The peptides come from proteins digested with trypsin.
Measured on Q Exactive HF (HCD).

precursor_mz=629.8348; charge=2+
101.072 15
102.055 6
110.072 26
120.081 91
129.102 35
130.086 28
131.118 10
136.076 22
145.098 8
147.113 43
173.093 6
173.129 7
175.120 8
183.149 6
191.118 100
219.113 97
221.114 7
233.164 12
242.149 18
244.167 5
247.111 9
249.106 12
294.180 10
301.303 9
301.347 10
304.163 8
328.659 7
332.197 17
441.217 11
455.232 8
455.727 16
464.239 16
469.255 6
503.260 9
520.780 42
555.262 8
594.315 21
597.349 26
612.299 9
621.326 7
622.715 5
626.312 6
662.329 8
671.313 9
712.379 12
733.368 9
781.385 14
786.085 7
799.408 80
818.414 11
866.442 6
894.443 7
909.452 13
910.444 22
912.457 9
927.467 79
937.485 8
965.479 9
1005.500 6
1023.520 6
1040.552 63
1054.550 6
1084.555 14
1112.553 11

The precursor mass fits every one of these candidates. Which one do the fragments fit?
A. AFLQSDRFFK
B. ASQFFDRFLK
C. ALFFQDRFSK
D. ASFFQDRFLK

Option A.

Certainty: 0.99
What each peak is:
m/z 101.072: Q immonium
m/z 120.081: F immonium
m/z 129.102: y1-H2O
m/z 130.086: y1-NH3
m/z 147.113: y1
m/z 191.118: a2
m/z 219.113: b2
m/z 242.149: internal-LQ
m/z 294.180: y2
m/z 332.197: b3
m/z 455.232: y7-H2O++
m/z 455.727: y7-NH3++
m/z 464.239: y7++
m/z 520.780: y8++
m/z 594.315: y9++
m/z 597.349: y4
m/z 621.326: parent-NH3++
m/z 712.379: y5
m/z 799.408: y6
m/z 818.414: b7
m/z 909.452: y7-H2O
m/z 910.444: y7-NH3
m/z 927.467: y7
m/z 937.485: a8
m/z 965.479: b8
m/z 1023.520: y8-NH3
m/z 1040.552: y8
m/z 1084.555: a9
m/z 1112.553: b9